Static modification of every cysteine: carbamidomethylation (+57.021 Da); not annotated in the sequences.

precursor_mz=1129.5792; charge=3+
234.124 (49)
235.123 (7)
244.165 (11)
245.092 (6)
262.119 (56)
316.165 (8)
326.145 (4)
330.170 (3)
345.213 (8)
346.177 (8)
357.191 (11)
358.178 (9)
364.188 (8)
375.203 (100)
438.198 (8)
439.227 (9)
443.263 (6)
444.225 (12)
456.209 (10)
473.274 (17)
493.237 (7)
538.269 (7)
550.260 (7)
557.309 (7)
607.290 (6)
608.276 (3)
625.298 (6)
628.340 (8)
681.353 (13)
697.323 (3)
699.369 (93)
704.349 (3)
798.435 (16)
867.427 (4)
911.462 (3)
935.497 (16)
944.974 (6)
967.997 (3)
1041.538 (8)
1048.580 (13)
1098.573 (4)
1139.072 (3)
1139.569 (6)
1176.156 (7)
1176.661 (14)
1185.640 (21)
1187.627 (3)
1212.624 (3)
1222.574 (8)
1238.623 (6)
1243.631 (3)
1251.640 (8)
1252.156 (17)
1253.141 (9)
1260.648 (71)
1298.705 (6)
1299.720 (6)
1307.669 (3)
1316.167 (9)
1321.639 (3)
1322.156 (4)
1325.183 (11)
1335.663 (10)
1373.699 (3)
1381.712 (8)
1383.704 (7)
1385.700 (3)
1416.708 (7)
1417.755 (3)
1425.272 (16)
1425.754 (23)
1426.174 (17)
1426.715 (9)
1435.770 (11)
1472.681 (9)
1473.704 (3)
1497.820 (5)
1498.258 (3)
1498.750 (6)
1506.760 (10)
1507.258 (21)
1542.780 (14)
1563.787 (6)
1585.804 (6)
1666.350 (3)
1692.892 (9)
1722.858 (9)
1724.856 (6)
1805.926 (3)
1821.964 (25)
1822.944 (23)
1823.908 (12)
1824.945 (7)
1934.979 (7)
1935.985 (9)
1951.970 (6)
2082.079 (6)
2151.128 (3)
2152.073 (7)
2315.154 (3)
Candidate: NFLYSLEPNNLFLEQEHIHLHVPEGATPK
P(correct): 99%
Other contenders: none found
Mods: none
Molecular formula: C156H232N40O45
Calculated mass: 3385.7095 Da
Share of listed intensity explained: 67%
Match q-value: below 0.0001
Protein: Lon protease homolog, mitochondrial (Lon, Q7KUT2)
Location: 866-894
Ions assigned:
* 244.165 = y2 +PK
* 345.213 = y3 +T
* 473.274 = y5 +GA
* 699.369 = y7 +PE
* 798.435 = y8 +V
* 935.497 = y9 +H
* 1048.580 = y10 +L
* 1185.640 = y11 +H
* 1298.705 = y12 +I
* 1435.770 = y13 +H
* 1692.892 = y15 +QE
* 911.462 = y16^2 +E
* 1934.979 = y17 +L
* 967.997 = y17^2
* 2082.079 = y18 +F
* 1041.538 = y18^2
* 1260.648 = y22^2
* 1325.183 = y23^2 +E
* 1381.712 = y24^2 +L
* 1506.760 = y26^2 +YS
* 262.119 = b2 +NF
* 375.203 = b3 +L
* 538.269 = b4 +Y
* 625.298 = b5 +S
* 867.427 = b7 +LE
* 1951.970 = b16
* 681.353 = y7-18
* 1417.755 = y13-18
* 1251.640 = y22-18^2
* 1252.156 = y22-17^2
* 1316.167 = y23-18^2
* 1416.708 = y25-17^2
* 1498.258 = y26-17^2
* 245.092 = b2-17
* 357.191 = b3-18
* 358.178 = b3-17
* 607.290 = b5-18
* 608.276 = b5-17
* 1335.663 = b22-18^2
* 1563.787 = b27-17^2
* 234.124 = a2
* 326.145 = internal PNN
* 346.177 = internal LYS-18
* 364.188 = internal LYS
* 439.227 = internal PNNL
* 456.209 = internal PEGAT
* 1299.720 = y12 isotope
* 1498.750 = y26-17^2 isotope
* 1507.258 = y26^2 isotope
* 1935.985 = y17 isotope

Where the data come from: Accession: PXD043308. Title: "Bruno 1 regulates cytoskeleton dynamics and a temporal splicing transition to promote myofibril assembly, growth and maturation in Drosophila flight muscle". The sample under study is from Drosophila melanogaster. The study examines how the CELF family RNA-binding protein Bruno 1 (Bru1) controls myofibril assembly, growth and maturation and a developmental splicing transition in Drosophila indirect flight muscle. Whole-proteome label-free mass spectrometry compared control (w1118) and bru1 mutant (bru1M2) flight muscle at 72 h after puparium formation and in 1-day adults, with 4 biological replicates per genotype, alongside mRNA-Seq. Conditions of this sample: material: flight muscle. Digestion was done with trypsin. Precursors were fragmented using HCD; instrument: Q Exactive HF.